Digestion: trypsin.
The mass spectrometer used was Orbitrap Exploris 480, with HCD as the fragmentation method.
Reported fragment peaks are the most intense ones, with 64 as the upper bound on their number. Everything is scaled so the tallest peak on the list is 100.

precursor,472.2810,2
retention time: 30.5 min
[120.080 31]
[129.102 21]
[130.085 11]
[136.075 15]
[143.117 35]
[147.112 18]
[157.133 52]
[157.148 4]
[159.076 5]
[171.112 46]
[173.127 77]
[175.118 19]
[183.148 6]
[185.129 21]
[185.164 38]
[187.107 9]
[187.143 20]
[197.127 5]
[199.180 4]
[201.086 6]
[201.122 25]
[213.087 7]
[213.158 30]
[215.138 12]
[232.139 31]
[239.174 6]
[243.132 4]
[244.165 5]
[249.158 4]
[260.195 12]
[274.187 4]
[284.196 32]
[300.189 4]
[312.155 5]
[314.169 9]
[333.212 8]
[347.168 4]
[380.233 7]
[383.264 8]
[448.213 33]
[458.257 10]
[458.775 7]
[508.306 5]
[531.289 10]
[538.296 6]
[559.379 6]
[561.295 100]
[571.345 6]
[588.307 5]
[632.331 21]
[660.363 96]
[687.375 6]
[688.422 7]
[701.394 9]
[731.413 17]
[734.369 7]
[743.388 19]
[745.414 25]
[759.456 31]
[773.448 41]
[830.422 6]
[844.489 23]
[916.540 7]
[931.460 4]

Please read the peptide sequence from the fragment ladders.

The precursor ion at m/z 472.2810 carries charge 2+, so its neutral mass is 942.547 Da.

Stepping through the y ions from the C-terminus, beginning from water plus a proton (19.018):
y1 175.118: +156.100 = R
y2 232.139: +57.021 = G
y3 347.168: +115.029 = D
y4 448.213: +101.045 = T
y5 561.295: +113.082 = L/I
y6 660.363: +99.068 = V
y7 773.448: +113.085 = L/I
y8 844.489: +71.041 = A
MH+ exceeds the last y ion by 99.07, corresponding to V

b series, read from the N-terminus, starting from a proton (1.007):
b2 171.112: +170.105 = possibly A + V, or G + L/I
b3 284.196: +113.084 = L/I
b4 383.264: +99.068 = V

VAIVITDGR is the matched peptide, and its calculated mass is 942.550 Da. Note that the steps do not separate L from I.

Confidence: confident
Ions assigned: a2+ at 143.117, AI-CO internal at 157.133, b2+ at 171.112, y1+ at 175.118, AI internal at 185.129, IV-CO internal at 185.164, IT-CO internal at 187.143, IT-H2O internal at 197.127, IV internal at 213.158, IT internal at 215.138, y2+ at 232.139, b3+ at 284.196, y3+ at 347.168, b4+ at 383.264, y4+ at 448.213, y5+ at 561.295, y6+ at 660.363, y7+ at 773.448, y8+ at 844.489